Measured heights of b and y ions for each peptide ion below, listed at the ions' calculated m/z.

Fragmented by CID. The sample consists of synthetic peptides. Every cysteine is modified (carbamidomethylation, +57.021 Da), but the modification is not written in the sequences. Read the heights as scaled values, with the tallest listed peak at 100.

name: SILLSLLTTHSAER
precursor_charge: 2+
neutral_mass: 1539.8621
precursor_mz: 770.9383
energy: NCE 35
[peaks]
- 801.385/100.0 y7
- 914.469/85.7 y8
- 1114.585/64.1 y10
- 700.337/42.5 y6
- 1027.553/38.3 y9
- 599.290/36.7 y5
- 614.338/29.4 y11 2+
- 670.880/28.3 y12 2+
- 462.231/19.4 y4
- 314.207/15.9 b3
- 1227.669/14.7 y11
- 557.796/11.1 y10 2+
- 740.492/9.4 b7
- 514.280/8.0 y9 2+
- 514.324/8.0 b5
- 627.408/7.7 b6
- 427.292/7.3 b4
- 1366.758/7.2 b13
- 1166.678/6.5 b11
- 1079.646/5.9 b10
- 1340.753/5.8 y12
- 540.327/5.2 b10 2+
- 375.199/4.6 y3
- 727.422/4.1 y13 2+
- 841.539/2.7 b8
- 401.196/2.4 y7 2+
- 304.162/2.3 y2
- 457.738/2.2 y8 2+
- 1237.715/2.0 b12
- 942.587/0.6 b9
- 619.361/0.6 b12 2+

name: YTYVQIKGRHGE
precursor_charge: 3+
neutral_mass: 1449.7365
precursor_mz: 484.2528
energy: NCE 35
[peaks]
- 593.820/100.0 y10 2+
- 644.344/15.4 y11 2+
- 512.288/7.6 y9 2+
- 265.118/7.2 b2
- 462.754/2.0 y8 2+
- 555.263/1.3 y5
- 555.309/1.3 b9 2+
- 342.141/0.6 y3
- 342.183/0.6 y6 2+
- 398.725/0.6 y7 2+
- 652.349/0.4 b11 2+
- 683.358/0.4 y6
- 623.838/0.4 b10 2+
- 796.442/0.2 y7
- 527.250/0.2 b4
- 448.747/0.2 b7 2+
- 428.182/0.2 b3
- 768.393/0.1 b6
- 477.258/0.1 b8 2+
- 205.082/0.1 y2
- 148.060/0.1 y1
- 655.309/0.1 b5
- 278.135/0.1 y5 2+
- 924.501/0.1 y8
- 498.242/0.1 y4
- 1023.569/0.1 y9
- 896.488/0.1 b7
- 1109.610/0.1 b9

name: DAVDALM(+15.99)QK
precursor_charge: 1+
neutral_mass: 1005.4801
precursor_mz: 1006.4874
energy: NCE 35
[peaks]
- 606.328/100.0 y5
- 891.460/77.4 y8
- 422.207/34.4 y3
- 721.355/31.2 y6
- 585.288/24.1 b6
- 732.323/21.2 b7
- 535.291/17.4 y4
- 860.382/15.9 b8
- 820.423/13.4 y7
- 472.204/9.2 b5
- 401.167/3.9 b4
- 286.140/0.9 b3

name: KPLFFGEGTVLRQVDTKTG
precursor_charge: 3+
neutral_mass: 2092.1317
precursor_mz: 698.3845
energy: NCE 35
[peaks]
- 844.462/100.0 b15 2+
- 959.033/47.7 b17 2+
- 983.026/35.4 y18 2+
- 894.986/34.9 b16 2+
- 673.385/23.6 b12 2+
- 877.957/20.0 y16 2+
- 934.499/15.9 y17 2+
- 406.230/13.2 y4
- 786.948/11.0 b14 2+
- 804.423/8.7 y15 2+
- 737.414/2.7 b13 2+
- 637.857/2.7 y12 2+
- 819.440/2.6 b7
- 730.889/2.5 y14 2+
- 486.307/2.3 b4
- 904.485/1.9 y8
- 521.257/1.9 y5
- 595.334/1.6 b11 2+
- 226.155/1.5 b2
- 748.384/1.2 y7
- 876.461/1.2 b8
- 977.509/1.1 b9
- 305.182/1.0 y3
- 620.325/1.0 y6
- 339.239/0.8 b3
- 1076.578/0.8 b10
- 1017.569/0.8 y9
- 509.288/0.7 y9 2+
- 1189.662/0.7 b11
- 1274.706/0.5 y12
- 489.258/0.4 b9 2+
- 1116.637/0.4 y10
- 690.397/0.4 b6
- 261.132/0.3 y5 2+
- 1345.763/0.3 b12
- 410.224/0.3 b7 2+
- 1217.685/0.3 y11
- 702.378/0.3 y13 2+
- 1009.557/0.3 b18 2+
- 1403.749/0.2 y13
- 317.192/0.1 b5 2+
- 1687.917/0.1 b15
- 1460.770/0.1 y14
- 1473.821/0.1 b13
- 1607.839/0.1 y15
- 1572.890/0.1 b14
- 1788.964/0.1 b16

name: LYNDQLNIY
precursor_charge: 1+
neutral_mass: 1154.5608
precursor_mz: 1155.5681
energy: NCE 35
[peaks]
- 974.494/100.0 b8
- 861.410/21.8 b7
- 747.367/17.9 b6
- 634.283/7.3 b5
- 506.225/3.2 b4
- 409.208/2.5 y3
- 879.421/1.9 y7
- 650.351/1.5 y5
- 391.198/1.2 b3
- 522.292/1.2 y4
- 765.378/0.8 y6
- 1042.484/0.3 y8

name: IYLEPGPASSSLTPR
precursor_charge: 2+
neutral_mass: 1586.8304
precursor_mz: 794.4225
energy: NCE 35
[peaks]
- 1069.564/100.0 y11
- 535.285/41.0 y11 2+
- 519.281/20.1 b4
- 277.155/8.7 b2
- 1198.606/7.1 y12
- 390.239/7.0 b3
- 656.349/5.4 y13 2+
- 915.489/4.9 y9
- 1316.673/4.0 b13
- 972.511/3.8 y10
- 599.807/3.6 y12 2+
- 747.400/3.3 y7
- 1215.626/3.3 b12
- 1311.690/3.1 y13
- 373.219/2.7 y3
- 673.356/2.7 b6
- 573.336/2.7 y5
- 660.367/2.4 y6
- 272.172/2.4 y2
- 486.303/2.0 y4
- 486.759/2.0 y10 2+
- 458.248/1.7 y9 2+
- 737.880/1.5 y14 2+
- 1015.509/1.5 b10
- 928.477/1.4 b9
- 841.445/1.3 b8
- 616.334/0.8 b5
- 1102.542/0.8 b11
- 818.437/0.6 y8
- 770.408/0.5 b7
- 374.203/0.5 y7 2+
- 1413.726/0.4 b14
- 1474.754/0.1 y14
- 409.722/0.1 y8 2+

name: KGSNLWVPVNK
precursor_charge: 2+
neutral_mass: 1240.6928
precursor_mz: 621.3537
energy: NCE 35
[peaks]
- 785.430/100.0 b7
- 457.277/96.3 y4
- 981.552/35.9 b9
- 1113.605/23.0 y10
- 261.156/18.6 y2
- 742.425/18.1 y6
- 556.345/15.2 y5
- 686.362/13.7 b6
- 1095.595/12.6 b10
- 500.283/6.8 b5
- 882.483/4.9 b8
- 557.306/4.4 y10 2+
- 441.745/3.7 b8 2+
- 855.509/3.7 y7
- 1056.584/2.9 y9
- 360.224/2.8 y3
- 969.552/1.6 y8
- 387.199/1.3 b4
- 548.301/1.0 b10 2+
- 273.156/0.7 b3
- 491.279/0.7 b9 2+
- 528.795/0.7 y9 2+
- 393.219/0.6 b7 2+
- 186.124/0.5 b2
- 428.258/0.4 y7 2+
- 485.279/0.3 y8 2+

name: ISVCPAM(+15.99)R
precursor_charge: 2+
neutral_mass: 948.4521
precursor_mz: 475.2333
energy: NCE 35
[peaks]
- 375.175/100.0 y6 2+
- 650.275/84.4 y5
- 490.244/83.3 y4
- 749.343/29.7 y6
- 460.222/22.1 b4
- 418.691/18.7 y7 2+
- 836.375/13.7 y7
- 201.123/10.9 b2
- 325.641/10.9 y5 2+
- 300.192/4.1 b3
- 775.348/2.6 b7
- 175.119/2.1 y1
- 322.154/1.2 y2
- 393.191/1.1 y3
- 628.312/0.7 b6
- 557.275/0.4 b5
- 245.626/0.2 y4 2+

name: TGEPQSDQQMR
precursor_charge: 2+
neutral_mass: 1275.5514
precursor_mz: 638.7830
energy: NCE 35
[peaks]
- 495.227/100.0 y8 2+
- 989.447/15.3 y8
- 764.336/12.3 y6
- 562.277/6.4 y4
- 288.119/5.0 b3
- 677.304/4.9 y5
- 513.230/3.1 b5
- 600.262/2.9 b6
- 434.218/2.6 y3
- 559.748/2.6 y9 2+
- 715.289/2.5 b7
- 843.348/1.8 b8
- 306.159/1.8 y2
- 1102.447/1.7 b10
- 892.394/1.4 y7
- 588.259/1.4 y10 2+
- 971.406/1.4 b9
- 446.701/0.9 y7 2+
- 382.671/0.2 y6 2+
- 1118.490/0.1 y9

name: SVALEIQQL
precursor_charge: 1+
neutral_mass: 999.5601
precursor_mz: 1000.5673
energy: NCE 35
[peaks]
- 869.473/100.0 b8
- 741.414/39.4 b7
- 613.356/35.1 b6
- 814.467/24.7 y7
- 500.271/17.5 b5
- 371.229/15.2 b4
- 743.430/14.3 y6
- 501.303/12.5 y4
- 630.346/10.6 y5
- 388.219/10.5 y3
- 913.535/0.3 y8

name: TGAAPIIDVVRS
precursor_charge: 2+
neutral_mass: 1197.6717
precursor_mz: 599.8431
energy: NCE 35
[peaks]
- 898.536/100.0 y8
- 547.322/26.3 b11 2+
- 449.771/24.0 y8 2+
- 301.151/19.3 b4
- 230.114/14.5 b3
- 688.399/10.1 y6
- 485.290/8.5 y9 2+
- 575.315/7.7 y5
- 969.573/6.0 y9
- 624.372/4.1 b7
- 511.287/4.0 b6
- 801.483/3.5 y7
- 460.288/2.9 y4
- 361.219/2.3 y3
- 1040.610/2.1 y10
- 937.535/2.1 b10
- 262.151/2.0 y2
- 739.398/1.8 b8
- 838.467/1.5 b9
- 398.203/1.4 b5
- 520.809/1.1 y10 2+
- 549.319/0.8 y11 2+
- 401.245/0.2 y7 2+
- 1097.631/0.2 y11
- 1093.636/0.1 b11

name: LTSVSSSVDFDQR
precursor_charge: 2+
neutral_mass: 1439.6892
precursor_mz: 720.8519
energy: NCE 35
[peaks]
- 680.300/100.0 y5
- 1040.464/98.8 y9
- 953.432/84.1 y8
- 866.400/52.9 y7
- 303.178/48.5 y2
- 779.368/41.8 y6
- 613.786/41.5 y11 2+
- 570.270/34.3 y10 2+
- 565.273/32.1 y4
- 1139.533/31.5 y10
- 418.204/25.7 y3
- 876.431/23.5 b9
- 1226.565/23.1 y11
- 1138.526/22.0 b11
- 664.310/20.5 y12 2+
- 1023.499/15.5 b10
- 662.336/14.6 b7
- 575.304/12.9 b6
- 488.271/12.5 b5
- 761.404/9.9 b8
- 520.736/8.4 y9 2+
- 401.239/7.9 b4
- 1266.585/7.5 b12
- 477.220/5.1 y8 2+
- 215.139/4.0 b2
- 302.171/3.2 b3
- 390.188/1.7 y6 2+
- 1327.612/0.5 y12